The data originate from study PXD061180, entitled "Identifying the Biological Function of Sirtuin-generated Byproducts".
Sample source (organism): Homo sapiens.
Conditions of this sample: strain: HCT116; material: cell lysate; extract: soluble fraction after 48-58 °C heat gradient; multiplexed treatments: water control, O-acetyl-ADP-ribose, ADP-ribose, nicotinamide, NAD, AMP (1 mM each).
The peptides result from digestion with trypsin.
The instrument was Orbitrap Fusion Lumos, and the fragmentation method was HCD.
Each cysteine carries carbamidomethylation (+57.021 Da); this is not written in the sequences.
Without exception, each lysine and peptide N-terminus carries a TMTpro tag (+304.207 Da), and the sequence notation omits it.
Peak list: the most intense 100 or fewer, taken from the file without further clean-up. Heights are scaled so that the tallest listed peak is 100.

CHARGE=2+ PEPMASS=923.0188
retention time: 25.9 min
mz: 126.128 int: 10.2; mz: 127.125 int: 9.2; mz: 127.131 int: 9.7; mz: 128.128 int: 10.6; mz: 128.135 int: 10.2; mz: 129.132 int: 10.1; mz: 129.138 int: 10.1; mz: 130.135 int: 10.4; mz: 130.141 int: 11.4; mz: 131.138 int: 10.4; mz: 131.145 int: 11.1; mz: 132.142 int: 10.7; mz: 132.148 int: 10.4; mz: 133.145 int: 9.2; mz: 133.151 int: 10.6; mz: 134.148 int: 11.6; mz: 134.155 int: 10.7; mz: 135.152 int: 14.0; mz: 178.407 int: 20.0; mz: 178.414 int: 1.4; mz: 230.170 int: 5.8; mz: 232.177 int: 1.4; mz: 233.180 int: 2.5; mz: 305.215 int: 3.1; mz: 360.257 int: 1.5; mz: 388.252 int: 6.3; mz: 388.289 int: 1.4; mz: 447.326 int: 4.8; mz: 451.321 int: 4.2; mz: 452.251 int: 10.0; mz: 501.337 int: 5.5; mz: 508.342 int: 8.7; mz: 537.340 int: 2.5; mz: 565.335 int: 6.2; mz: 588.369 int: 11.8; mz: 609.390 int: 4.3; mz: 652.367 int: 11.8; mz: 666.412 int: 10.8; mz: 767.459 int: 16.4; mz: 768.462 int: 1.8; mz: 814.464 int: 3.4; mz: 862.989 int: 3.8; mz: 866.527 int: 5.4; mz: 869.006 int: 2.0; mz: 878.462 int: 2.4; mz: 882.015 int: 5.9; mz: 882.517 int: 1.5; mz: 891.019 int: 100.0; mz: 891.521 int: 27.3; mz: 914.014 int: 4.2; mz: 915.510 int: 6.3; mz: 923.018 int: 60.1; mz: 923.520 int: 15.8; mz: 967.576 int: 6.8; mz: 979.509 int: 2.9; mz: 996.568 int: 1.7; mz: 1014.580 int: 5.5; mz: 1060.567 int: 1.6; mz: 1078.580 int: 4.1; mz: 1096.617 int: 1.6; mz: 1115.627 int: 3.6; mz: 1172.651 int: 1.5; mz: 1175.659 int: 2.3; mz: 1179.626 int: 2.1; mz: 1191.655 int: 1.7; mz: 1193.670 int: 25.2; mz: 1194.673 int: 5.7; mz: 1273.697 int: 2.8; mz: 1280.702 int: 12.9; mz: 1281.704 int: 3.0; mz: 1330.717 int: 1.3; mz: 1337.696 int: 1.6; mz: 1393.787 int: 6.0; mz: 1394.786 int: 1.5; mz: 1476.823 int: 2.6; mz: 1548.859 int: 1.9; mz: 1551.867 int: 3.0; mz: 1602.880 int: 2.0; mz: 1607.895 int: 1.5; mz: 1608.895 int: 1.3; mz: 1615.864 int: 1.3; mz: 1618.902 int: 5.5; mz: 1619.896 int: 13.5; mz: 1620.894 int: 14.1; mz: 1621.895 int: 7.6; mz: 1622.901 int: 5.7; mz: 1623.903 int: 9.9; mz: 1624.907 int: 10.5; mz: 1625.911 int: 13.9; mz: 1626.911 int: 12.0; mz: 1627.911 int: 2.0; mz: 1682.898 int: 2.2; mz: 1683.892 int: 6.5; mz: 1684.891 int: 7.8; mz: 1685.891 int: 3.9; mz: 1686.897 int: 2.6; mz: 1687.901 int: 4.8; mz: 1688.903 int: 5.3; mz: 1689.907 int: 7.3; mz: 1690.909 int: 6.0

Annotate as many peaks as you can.
451.321 y1; 508.342 y2; 609.390 y3; 666.412 y4; 767.459 y5; 866.527 y6; 967.576 y7; 1096.617 y8; 1193.670 y9; 1280.702 y10; 1393.787 y11; 452.251 b1; 565.335 b2; 652.367 b3; 878.462 b5; 979.509 b6; 1078.580 b7; 1179.626 b8; 1337.696 b10; 1175.659 y9-18; 501.337 b2-64; 588.369 b3-64; 814.464 b5-64; 915.510 b6-64; 1014.580 b7-64; 1060.567 b7-18; 1115.627 b8-64; 1172.651 b9-64; 1273.697 b10-64; 1330.717 b11-64; 537.340 a2; 891.019 parent-64^2+; 914.014 parent-18^2+; 923.018 parent^2+; 305.215 tag ion; 126.128 reporter ion; 127.125 reporter ion; 127.131 reporter ion; 128.128 reporter ion; 128.135 reporter ion; 129.132 reporter ion; 129.138 reporter ion; 130.135 reporter ion; 130.141 reporter ion; 131.138 reporter ion; 131.145 reporter ion; 132.142 reporter ion; 132.148 reporter ion; 133.145 reporter ion; 133.151 reporter ion; 134.148 reporter ion; 134.155 reporter ion; 135.152 reporter ion; 768.462 y5 M+1; 891.521 parent-64^2+ M+1; 923.520 parent^2+ M+1; 1194.673 y9 M+1; 1281.704 y10 M+1; 1394.786 y11 M+1

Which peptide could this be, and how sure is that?
M(ox)ISPETVTGTGK
Posterior probability: 0.99

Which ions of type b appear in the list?
b1, b2, b3, b5, b6, b7, b8 and b10.